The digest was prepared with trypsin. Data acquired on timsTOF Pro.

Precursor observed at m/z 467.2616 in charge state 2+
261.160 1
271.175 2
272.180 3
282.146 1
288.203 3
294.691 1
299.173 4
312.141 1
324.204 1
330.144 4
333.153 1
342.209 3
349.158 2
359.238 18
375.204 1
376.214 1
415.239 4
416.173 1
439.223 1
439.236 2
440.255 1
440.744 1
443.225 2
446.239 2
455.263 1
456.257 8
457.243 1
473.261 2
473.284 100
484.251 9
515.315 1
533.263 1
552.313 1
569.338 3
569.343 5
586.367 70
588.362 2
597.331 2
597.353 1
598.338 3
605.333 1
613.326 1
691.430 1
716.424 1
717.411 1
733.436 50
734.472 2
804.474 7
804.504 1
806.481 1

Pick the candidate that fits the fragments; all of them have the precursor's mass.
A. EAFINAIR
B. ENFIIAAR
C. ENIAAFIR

A = EAFINAIR. Matched b and y fragment ions: 6 for A, 2 for B and 2 for C.

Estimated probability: 0.99
Peak labels:
m/z 288.203: y2
m/z 359.238: y3
m/z 473.284: y4
m/z 586.367: y5
m/z 733.436: y6
m/z 804.474: y7
m/z 271.175: y2-NH3
m/z 342.209: y3-NH3
m/z 456.257: y4-NH3
m/z 569.343: y5-NH3
m/z 330.144: b3-H2O
m/z 443.225: b4-H2O
m/z 261.160: internal-FI
m/z 299.173: internal-INA
m/z 375.204: internal-FIN
m/z 446.239: internal-AFIN